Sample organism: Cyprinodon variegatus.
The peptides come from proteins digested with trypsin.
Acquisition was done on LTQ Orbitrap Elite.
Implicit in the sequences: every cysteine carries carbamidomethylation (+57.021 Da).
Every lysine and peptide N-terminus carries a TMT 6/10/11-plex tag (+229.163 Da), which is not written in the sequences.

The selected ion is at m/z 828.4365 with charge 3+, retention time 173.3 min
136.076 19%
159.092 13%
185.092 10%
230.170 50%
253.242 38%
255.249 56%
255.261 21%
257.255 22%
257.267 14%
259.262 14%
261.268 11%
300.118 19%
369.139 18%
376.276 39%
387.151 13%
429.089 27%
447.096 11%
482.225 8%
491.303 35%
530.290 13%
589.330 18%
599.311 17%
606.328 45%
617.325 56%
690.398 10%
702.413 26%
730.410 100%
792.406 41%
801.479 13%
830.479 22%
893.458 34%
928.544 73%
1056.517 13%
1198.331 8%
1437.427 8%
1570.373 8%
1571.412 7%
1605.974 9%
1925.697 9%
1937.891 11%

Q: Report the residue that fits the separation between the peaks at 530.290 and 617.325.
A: gap=87.035; residue=serine (S); residue mass=87.032

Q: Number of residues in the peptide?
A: Its length is 17 residues.

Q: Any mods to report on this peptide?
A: No.

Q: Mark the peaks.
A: y1 = 376.276, y2 = 491.303, y3 = 606.328, y4 = 792.406, y5 = 893.458, y6 = 1056.517, b2 = 530.290, b3 = 617.325, b4 = 730.410, b6 = 928.544, b3-H2O = 599.311, a3 = 589.330, a4 = 702.413, internal PS = 185.092, internal PSD = 300.118, internal PSDS = 387.151, Imm-Y = 136.076, Imm-W = 159.092, intact tag = 230.170

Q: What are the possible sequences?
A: WNSLVVPSDSLYTWDDK
Confidence: 99%
Other contenders: nothing close

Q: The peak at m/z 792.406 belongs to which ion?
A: m/z 792.406 = y4; the last 4 residues (WDDK), charge 1+.

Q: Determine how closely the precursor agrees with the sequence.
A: The error is +3.7 ppm relative to the theoretical m/z of 828.4335.